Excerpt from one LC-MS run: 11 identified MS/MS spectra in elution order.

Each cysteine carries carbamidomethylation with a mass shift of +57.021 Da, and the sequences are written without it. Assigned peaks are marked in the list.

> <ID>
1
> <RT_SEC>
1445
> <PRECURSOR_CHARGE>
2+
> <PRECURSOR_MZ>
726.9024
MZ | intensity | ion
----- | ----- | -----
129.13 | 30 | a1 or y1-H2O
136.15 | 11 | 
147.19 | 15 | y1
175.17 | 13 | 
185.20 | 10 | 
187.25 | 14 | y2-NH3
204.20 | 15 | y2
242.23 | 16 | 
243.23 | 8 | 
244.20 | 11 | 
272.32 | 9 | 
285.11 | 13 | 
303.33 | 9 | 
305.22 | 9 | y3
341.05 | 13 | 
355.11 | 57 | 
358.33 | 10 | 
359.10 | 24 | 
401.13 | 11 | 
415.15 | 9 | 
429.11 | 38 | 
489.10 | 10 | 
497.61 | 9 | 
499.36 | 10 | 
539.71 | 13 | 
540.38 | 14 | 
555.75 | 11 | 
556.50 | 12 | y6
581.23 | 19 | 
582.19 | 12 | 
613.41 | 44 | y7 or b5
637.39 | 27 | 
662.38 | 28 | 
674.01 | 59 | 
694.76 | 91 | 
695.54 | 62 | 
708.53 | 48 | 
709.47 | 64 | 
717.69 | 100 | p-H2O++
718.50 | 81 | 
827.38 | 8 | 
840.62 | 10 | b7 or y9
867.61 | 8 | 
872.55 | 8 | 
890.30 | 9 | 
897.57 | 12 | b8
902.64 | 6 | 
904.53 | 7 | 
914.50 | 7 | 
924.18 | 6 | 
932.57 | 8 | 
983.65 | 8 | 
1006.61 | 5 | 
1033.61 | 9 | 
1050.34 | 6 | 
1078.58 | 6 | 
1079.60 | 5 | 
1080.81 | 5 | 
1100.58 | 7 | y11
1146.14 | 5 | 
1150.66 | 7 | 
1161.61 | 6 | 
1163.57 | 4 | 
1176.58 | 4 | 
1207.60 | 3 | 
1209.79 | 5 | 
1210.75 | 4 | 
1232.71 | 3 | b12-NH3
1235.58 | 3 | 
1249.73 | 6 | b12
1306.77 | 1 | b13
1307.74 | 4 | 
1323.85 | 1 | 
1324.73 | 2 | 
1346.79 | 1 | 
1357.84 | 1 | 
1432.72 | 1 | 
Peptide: RPVM(ox)IVQGPPGTGK
Chance of being right: 95%
Runners-up: none
Molecular formula: C63H109N19O18S

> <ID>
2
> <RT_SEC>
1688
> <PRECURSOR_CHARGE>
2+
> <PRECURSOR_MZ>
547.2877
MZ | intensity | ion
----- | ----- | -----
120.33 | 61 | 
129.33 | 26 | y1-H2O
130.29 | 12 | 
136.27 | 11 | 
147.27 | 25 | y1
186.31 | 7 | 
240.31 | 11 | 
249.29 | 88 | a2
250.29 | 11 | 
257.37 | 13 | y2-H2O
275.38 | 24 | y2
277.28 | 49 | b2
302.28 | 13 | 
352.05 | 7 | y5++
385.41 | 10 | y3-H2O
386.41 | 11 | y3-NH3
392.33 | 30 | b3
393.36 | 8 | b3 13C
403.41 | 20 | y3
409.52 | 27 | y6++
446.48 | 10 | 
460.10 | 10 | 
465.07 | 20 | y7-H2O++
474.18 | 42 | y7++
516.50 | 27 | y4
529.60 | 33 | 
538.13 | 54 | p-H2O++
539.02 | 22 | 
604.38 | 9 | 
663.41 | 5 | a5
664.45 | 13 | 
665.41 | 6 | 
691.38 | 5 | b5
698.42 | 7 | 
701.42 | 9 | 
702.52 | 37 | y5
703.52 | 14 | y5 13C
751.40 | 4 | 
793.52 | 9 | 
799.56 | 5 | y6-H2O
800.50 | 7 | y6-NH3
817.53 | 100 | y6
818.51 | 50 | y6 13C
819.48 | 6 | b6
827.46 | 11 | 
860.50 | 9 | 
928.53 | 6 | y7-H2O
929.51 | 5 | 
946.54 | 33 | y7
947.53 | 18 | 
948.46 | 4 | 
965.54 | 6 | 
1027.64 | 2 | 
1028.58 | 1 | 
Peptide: FEDWIQKK
Chance of being right: 99%
Runners-up: none
Molecular formula: C52H76N12O14

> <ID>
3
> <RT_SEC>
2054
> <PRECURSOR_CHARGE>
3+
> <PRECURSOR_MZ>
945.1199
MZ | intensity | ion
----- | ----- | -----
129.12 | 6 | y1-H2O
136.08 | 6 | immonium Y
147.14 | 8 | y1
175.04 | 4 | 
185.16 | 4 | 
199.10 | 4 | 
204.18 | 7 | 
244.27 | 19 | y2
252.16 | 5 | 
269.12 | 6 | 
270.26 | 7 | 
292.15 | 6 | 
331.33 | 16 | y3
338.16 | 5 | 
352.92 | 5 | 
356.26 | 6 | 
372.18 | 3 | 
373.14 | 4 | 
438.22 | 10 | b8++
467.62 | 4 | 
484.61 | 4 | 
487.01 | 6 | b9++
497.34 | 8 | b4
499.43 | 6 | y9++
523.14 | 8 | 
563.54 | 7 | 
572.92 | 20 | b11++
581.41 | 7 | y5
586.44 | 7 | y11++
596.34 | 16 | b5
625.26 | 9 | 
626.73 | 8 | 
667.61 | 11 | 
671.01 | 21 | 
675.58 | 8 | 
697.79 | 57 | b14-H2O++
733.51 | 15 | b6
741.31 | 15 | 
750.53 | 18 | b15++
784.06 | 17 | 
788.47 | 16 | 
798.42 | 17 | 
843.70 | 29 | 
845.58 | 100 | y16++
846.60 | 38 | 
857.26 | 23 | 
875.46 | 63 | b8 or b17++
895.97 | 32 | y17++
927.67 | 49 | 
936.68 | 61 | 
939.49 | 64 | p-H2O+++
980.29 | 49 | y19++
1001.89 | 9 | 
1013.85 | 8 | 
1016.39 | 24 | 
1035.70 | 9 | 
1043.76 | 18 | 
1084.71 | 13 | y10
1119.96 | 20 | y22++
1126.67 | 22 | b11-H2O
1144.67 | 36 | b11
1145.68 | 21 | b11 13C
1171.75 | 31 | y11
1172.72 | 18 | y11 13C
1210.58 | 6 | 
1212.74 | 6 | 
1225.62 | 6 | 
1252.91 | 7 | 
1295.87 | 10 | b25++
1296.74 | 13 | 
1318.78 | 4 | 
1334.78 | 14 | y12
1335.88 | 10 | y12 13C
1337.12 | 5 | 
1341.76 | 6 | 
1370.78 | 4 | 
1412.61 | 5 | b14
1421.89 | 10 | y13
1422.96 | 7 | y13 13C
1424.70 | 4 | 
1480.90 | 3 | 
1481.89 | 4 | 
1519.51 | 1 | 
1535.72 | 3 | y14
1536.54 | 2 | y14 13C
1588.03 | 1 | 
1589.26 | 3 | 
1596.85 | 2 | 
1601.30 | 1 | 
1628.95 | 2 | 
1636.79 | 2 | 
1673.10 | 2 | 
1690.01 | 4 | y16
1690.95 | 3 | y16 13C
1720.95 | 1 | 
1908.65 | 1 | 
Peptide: ETHEVHAAPATPGNSYSSSITDHLSPK
Chance of being right: 99%
Runners-up: none
Molecular formula: C121H185N35O44

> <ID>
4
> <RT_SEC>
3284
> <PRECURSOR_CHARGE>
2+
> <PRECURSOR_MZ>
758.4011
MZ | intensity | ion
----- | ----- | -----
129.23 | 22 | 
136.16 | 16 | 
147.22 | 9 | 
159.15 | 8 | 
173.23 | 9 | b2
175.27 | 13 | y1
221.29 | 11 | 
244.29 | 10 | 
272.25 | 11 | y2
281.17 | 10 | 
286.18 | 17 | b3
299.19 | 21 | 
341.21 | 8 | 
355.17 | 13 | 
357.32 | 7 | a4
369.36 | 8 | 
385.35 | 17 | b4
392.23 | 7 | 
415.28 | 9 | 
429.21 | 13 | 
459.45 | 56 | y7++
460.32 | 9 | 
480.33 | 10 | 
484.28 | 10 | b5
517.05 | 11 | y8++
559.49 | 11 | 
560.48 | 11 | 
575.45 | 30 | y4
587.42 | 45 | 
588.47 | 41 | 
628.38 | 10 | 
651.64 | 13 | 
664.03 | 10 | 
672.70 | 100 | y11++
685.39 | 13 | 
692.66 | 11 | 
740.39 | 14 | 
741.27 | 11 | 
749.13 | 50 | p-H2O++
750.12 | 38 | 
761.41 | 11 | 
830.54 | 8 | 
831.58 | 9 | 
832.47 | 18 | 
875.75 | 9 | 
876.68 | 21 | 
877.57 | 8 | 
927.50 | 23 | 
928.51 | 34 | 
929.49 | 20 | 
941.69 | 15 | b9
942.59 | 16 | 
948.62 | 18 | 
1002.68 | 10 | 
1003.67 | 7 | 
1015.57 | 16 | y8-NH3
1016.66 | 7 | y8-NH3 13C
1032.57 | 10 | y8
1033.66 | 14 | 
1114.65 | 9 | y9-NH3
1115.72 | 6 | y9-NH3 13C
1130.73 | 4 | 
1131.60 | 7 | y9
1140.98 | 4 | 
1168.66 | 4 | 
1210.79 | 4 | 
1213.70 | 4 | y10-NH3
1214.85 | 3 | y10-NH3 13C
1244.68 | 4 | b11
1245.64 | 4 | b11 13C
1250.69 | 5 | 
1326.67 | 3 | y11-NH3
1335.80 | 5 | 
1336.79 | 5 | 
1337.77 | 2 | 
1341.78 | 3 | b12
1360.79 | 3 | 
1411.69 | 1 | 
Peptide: GDIVVDINDRFPR
Chance of being right: 99%
Runners-up: none
Molecular formula: C66H106N20O21

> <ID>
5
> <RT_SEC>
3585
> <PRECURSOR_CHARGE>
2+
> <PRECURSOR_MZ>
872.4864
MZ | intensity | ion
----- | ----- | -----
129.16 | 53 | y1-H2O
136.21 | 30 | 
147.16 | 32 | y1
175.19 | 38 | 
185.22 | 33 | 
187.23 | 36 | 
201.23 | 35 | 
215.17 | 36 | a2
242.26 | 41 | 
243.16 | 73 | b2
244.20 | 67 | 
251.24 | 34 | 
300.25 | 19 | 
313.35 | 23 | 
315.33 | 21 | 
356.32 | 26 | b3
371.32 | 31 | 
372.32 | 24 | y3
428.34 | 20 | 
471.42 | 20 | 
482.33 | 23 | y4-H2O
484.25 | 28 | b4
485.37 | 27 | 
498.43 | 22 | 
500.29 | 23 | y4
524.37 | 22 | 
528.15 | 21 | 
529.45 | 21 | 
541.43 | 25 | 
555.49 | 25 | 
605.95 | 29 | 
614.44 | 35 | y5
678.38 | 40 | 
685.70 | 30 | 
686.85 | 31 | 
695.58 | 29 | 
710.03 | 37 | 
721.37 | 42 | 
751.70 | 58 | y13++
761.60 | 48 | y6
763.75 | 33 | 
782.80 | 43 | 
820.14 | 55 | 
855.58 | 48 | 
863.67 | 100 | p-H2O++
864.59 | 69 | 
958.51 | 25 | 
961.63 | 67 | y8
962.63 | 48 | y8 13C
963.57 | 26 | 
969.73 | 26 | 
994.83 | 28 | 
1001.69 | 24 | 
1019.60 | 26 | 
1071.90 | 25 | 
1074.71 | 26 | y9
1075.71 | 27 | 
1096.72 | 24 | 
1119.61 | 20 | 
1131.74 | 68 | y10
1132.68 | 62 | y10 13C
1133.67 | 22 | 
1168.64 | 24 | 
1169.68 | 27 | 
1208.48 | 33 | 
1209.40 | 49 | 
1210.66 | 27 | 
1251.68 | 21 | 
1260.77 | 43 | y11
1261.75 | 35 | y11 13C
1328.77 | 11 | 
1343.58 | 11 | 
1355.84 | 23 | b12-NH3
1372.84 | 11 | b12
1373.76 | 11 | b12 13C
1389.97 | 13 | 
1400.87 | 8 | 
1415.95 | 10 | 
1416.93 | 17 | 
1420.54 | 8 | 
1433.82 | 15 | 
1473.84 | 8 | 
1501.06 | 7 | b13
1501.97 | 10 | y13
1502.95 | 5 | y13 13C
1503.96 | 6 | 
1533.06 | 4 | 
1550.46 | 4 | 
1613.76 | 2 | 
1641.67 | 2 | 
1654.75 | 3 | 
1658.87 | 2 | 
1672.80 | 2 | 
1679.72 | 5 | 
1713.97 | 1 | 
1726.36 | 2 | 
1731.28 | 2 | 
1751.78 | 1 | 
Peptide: LELQEGISIFNQKPK
Chance of being right: 99%
Runners-up: none
Molecular formula: C79H130N20O24

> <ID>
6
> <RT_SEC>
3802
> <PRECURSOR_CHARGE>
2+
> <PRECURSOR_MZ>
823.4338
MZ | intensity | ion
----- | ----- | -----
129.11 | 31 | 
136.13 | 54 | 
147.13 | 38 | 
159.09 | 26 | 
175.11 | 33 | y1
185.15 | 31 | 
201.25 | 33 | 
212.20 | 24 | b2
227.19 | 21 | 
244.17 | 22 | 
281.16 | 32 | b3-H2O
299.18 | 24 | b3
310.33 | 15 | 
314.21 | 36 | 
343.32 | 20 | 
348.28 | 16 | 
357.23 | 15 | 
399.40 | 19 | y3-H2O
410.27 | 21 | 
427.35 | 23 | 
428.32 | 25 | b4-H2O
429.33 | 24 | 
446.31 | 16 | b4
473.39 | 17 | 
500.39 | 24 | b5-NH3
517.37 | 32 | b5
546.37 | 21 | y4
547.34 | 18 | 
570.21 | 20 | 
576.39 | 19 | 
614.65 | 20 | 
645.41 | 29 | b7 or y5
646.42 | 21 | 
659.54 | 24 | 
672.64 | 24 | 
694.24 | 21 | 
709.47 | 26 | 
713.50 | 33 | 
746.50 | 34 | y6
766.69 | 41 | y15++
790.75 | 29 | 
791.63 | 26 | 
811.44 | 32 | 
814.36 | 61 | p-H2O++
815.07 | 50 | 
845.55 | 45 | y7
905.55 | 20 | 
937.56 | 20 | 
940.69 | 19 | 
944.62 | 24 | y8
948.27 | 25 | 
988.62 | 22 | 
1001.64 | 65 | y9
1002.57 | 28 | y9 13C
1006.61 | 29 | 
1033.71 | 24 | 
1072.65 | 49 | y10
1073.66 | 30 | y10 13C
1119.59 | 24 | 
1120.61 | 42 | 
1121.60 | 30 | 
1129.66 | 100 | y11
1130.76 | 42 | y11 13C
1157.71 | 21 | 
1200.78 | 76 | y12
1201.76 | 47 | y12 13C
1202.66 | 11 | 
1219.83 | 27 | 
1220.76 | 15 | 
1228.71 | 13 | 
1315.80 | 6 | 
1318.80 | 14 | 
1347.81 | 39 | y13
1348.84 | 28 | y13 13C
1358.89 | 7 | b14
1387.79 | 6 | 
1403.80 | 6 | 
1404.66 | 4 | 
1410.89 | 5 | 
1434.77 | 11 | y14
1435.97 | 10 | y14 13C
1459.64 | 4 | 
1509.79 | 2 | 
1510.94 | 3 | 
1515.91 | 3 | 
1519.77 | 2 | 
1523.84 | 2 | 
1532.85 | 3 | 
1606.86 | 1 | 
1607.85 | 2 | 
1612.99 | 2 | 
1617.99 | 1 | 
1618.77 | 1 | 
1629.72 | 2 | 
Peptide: NPSFAGAGVVTVEEIR
Chance of being right: 99%
Runners-up: none
Molecular formula: C72H116N20O24

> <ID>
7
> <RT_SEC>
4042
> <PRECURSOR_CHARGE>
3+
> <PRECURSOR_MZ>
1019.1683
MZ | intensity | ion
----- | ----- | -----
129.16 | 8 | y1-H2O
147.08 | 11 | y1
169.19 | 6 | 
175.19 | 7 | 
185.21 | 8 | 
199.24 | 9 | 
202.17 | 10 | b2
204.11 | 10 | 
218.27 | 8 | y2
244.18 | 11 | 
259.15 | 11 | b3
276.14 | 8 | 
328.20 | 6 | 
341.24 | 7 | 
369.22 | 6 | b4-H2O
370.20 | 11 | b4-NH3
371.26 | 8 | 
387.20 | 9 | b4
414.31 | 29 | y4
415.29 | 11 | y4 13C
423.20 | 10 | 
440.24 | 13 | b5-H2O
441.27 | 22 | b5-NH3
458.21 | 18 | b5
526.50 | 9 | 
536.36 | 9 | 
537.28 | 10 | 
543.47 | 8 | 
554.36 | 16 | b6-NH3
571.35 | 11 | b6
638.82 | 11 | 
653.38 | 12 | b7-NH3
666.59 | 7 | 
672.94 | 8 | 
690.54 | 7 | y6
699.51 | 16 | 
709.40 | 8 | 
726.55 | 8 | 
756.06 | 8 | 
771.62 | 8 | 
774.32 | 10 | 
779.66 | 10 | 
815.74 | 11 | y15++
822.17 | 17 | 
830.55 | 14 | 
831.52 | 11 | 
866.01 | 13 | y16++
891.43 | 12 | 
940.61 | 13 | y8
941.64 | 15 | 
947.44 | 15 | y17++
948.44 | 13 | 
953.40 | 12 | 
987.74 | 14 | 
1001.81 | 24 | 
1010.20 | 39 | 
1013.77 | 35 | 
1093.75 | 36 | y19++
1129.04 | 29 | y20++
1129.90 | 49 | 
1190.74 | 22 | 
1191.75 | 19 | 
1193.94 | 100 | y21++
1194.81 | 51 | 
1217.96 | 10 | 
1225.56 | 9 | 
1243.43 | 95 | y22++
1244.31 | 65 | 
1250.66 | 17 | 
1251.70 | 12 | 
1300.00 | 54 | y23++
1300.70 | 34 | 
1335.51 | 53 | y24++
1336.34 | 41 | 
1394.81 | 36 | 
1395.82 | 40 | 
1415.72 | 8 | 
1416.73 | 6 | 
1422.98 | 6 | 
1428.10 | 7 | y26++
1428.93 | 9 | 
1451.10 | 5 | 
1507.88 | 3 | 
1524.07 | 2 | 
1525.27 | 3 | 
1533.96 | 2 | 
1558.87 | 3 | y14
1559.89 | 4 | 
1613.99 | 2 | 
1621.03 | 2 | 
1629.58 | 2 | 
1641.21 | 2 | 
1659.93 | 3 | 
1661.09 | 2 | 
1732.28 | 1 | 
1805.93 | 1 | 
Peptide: SNGQALVEAYEYTAHSSVAHSYYLPVAK
Chance of being right: 99%
Runners-up: none
Molecular formula: C138H203N35O44

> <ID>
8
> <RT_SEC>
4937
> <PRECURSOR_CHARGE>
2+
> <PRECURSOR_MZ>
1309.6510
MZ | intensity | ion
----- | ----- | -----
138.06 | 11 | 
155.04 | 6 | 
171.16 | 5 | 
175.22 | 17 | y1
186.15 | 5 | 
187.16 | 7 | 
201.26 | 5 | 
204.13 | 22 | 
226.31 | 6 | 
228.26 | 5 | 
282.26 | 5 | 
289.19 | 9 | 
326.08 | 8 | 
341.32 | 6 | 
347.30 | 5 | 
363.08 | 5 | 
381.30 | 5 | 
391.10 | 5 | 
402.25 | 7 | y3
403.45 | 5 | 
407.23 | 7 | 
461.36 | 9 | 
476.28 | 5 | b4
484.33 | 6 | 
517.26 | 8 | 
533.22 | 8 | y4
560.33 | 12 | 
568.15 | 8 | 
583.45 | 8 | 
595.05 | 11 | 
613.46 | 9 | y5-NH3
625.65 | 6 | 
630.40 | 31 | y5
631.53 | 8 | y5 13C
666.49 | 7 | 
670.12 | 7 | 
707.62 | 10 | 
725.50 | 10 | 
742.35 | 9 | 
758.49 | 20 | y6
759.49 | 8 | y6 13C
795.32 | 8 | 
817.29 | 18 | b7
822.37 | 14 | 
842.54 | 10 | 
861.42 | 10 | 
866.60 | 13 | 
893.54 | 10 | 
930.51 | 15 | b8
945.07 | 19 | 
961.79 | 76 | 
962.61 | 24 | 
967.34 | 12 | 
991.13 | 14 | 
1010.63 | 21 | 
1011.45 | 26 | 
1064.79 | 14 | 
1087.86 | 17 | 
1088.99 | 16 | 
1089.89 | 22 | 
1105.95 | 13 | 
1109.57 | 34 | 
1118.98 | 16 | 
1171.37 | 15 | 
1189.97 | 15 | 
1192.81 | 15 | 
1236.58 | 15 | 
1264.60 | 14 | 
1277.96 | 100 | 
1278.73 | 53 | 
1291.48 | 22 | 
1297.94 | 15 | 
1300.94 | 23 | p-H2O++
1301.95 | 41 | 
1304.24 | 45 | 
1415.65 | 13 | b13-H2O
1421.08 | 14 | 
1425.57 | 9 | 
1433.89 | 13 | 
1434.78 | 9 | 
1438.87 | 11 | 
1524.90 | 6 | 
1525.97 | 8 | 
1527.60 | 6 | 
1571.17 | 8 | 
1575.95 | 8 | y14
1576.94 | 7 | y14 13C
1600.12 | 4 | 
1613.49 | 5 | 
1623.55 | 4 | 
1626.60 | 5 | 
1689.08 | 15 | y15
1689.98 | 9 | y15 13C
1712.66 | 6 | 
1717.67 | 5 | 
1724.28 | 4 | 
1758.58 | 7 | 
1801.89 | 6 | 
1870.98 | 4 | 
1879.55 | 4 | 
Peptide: AQEM(ox)FGHLLFGADTNVIQPMNIR
Chance of being right: 98%
Runners-up: none
Molecular formula: C115H180N32O34S2

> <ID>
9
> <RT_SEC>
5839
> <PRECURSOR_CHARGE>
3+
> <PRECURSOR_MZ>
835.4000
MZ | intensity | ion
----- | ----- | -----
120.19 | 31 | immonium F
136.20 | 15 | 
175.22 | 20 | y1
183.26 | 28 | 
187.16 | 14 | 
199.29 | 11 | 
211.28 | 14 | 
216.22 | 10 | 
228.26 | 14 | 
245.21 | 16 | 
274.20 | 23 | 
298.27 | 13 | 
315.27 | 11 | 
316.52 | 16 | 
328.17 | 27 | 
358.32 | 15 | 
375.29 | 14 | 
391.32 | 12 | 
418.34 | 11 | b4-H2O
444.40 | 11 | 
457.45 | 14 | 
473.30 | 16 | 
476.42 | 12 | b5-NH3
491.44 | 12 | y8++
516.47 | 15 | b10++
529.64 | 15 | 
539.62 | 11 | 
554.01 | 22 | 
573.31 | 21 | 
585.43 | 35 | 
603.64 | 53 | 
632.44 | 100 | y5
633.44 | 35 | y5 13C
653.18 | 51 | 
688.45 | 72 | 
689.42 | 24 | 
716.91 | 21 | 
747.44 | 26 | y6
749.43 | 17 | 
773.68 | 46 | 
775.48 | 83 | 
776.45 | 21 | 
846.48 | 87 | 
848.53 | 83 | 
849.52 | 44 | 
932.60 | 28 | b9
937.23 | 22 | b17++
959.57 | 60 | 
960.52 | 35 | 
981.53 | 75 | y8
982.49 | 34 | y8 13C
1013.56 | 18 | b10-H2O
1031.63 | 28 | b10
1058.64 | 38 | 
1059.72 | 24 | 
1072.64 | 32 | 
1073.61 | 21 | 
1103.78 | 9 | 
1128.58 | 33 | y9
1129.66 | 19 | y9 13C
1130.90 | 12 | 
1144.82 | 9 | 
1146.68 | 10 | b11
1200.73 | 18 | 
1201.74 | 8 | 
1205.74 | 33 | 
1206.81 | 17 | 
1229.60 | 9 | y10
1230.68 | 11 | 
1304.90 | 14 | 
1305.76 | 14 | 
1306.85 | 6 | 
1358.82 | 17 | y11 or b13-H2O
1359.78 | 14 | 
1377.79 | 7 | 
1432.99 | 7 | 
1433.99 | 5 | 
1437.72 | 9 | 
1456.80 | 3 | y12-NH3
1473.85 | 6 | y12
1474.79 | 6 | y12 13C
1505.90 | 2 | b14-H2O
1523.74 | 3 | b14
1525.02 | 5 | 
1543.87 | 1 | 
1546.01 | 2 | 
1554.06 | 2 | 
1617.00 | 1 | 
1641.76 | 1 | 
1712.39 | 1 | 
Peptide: QPPIGPNDLVDETFFSDPSLCR
Chance of being right: 90%
Runners-up: none
Molecular formula: C110H166N28O37S

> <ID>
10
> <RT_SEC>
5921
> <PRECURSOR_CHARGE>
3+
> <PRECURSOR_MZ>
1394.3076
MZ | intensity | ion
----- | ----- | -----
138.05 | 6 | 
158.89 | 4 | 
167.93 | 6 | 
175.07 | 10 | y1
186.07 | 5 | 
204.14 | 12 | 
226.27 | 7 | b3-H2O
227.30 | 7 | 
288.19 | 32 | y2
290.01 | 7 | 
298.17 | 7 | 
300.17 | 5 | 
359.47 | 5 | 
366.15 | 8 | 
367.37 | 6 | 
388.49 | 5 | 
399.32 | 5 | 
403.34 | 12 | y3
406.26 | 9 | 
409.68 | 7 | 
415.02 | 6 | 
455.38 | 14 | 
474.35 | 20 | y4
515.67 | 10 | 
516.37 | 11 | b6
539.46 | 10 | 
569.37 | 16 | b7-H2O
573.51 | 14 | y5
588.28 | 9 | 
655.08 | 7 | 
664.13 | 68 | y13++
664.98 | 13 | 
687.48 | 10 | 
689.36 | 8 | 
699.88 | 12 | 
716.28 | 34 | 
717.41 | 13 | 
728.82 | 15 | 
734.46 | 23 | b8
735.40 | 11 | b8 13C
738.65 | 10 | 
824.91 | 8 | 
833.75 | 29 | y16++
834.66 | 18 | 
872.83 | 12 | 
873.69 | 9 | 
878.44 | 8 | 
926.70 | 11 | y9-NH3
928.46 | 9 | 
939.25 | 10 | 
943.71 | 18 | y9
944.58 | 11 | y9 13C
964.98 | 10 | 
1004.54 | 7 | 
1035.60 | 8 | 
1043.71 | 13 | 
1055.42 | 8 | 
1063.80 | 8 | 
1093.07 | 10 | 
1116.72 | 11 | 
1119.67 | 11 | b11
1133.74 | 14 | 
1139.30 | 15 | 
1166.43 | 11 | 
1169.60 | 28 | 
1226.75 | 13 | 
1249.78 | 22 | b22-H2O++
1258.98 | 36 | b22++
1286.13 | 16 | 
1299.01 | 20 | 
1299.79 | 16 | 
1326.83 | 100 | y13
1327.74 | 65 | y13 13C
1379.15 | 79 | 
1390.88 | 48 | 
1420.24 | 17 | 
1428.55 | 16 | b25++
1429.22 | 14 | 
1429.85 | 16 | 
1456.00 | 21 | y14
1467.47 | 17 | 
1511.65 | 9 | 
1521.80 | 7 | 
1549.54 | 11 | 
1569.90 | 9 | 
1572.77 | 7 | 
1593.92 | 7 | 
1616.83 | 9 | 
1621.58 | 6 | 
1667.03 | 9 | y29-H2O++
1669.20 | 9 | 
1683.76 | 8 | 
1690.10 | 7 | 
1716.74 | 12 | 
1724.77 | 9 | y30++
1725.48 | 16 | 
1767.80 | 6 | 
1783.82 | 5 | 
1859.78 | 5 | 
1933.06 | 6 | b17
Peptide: AATSGQAFPQCVFDHWEM(ox)M(ox)SSDPLEPGTQASVLVADIR
Chance of being right: 90%
Runners-up: none
Molecular formula: C180H274N48O61S3

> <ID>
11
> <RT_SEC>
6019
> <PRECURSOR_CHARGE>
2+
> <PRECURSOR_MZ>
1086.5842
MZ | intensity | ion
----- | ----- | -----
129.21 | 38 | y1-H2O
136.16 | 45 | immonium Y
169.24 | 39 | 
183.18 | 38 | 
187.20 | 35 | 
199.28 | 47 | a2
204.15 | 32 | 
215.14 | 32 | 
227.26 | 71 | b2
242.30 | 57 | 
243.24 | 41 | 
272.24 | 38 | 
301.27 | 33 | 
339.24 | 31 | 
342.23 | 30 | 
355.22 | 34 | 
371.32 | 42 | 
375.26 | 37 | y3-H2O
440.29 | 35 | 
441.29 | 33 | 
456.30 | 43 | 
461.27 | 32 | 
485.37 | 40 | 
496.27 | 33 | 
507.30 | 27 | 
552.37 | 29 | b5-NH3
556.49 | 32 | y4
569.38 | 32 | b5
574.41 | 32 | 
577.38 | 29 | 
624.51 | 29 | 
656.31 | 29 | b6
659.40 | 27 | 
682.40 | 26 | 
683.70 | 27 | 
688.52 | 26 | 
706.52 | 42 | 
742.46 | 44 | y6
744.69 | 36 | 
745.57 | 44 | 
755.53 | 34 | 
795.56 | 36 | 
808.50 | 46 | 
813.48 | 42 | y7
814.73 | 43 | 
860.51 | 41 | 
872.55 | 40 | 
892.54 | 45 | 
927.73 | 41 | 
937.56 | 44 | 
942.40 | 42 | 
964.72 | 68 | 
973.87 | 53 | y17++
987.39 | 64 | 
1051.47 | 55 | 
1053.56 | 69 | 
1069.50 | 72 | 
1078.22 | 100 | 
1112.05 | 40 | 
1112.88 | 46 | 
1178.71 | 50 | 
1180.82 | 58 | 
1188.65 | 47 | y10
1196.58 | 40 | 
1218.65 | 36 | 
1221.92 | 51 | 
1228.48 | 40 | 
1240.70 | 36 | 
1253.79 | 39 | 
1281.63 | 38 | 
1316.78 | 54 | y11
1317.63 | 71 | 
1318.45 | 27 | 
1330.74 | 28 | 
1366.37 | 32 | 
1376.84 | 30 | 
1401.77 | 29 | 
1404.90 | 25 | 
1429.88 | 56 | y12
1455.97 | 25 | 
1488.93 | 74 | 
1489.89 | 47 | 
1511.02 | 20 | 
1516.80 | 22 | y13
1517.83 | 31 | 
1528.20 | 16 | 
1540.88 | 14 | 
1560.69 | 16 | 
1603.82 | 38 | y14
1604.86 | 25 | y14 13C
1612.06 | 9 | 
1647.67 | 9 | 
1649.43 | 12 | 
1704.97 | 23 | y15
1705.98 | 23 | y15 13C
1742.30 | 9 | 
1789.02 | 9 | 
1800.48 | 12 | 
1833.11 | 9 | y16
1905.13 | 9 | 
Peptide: IILQTSSIQEFVAADYVFK
Chance of being right: 99%
Runners-up: none
Molecular formula: C102H158N22O30

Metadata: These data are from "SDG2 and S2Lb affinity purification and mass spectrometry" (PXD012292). Sample organism: Arabidopsis thaliana. The sample: material: seedlings; time: 10 days old. Proteins were proteolysed with trypsin. Acquired on Orbitrap Fusion. Fragment masses are of low resolution, good to about 0.5 m/z.